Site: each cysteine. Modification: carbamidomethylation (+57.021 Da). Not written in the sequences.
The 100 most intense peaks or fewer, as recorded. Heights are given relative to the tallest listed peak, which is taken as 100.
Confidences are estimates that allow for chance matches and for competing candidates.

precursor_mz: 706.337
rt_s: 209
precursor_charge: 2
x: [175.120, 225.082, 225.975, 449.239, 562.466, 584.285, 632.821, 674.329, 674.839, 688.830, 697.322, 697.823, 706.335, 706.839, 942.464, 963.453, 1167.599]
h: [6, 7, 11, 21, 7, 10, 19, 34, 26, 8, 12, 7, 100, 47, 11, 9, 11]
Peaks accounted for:
mz,ion
175.12,y1
449.24,y3
584.29,y9++
632.82,y10++
697.32,prec-H2O++
697.82,prec-H2O++ isotope
942.46,y7
963.45,b8
1167.60,y9
Ranking:
1. M[Oxidation]PPQHQLDHHR, very strong, 99%
Theoretical neutral mass: 1410.6575 Da
Cleavages seen: 5 of 10
Observed mass: 1410.659 Da
Order not shown by the fragments: P3-Q4, H5-D8

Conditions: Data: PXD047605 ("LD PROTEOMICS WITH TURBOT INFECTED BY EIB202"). Taxonomy: Scophthalmus maximus. Enzyme used for proteolysis: trypsin. Peptides were fragmented with HCD and the spectra were recorded on Q Exactive HF.